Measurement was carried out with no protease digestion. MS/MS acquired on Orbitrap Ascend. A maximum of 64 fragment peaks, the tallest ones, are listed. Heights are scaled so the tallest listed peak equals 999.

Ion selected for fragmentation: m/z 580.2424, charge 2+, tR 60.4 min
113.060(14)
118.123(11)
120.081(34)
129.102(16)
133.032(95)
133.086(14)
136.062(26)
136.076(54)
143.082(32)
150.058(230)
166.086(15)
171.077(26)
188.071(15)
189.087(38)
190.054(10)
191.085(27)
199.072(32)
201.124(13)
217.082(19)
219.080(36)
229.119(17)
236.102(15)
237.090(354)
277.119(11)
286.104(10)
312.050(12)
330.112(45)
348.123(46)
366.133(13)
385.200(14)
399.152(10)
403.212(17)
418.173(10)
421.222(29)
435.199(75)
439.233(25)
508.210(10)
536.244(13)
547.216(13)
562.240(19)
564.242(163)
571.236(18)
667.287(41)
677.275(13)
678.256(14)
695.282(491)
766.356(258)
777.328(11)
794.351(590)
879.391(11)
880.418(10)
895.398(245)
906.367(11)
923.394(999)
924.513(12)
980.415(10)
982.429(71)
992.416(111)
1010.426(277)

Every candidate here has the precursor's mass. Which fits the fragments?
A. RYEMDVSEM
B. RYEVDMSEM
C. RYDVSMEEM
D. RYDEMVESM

D.

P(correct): 99%
Fragment matches: 150.058 y1 | 237.090 y2 | 366.133 y3 | 435.199 b3 | 564.242 b4 | 695.282 b5 | 794.351 b6 | 923.394 b7 | 1010.426 b8 | 219.080 y2-H2O | 348.123 y3-H2O | 418.173 b3-NH3 | 547.216 b4-NH3 | 677.275 b5-H2O | 678.256 b5-NH3 | 777.328 b6-NH3 | 906.367 b7-NH3 | 992.416 b8-H2O | 536.244 a4 | 667.287 a5 | 766.356 a6 | 895.398 a7 | 982.429 a8 | 571.236 parent-H2O^2+ | 189.087 int. ES-CO | 199.072 int. ES-H2O | 201.124 int. VE-CO | 217.082 int. ES | 229.119 int. VE | 136.076 immonium Y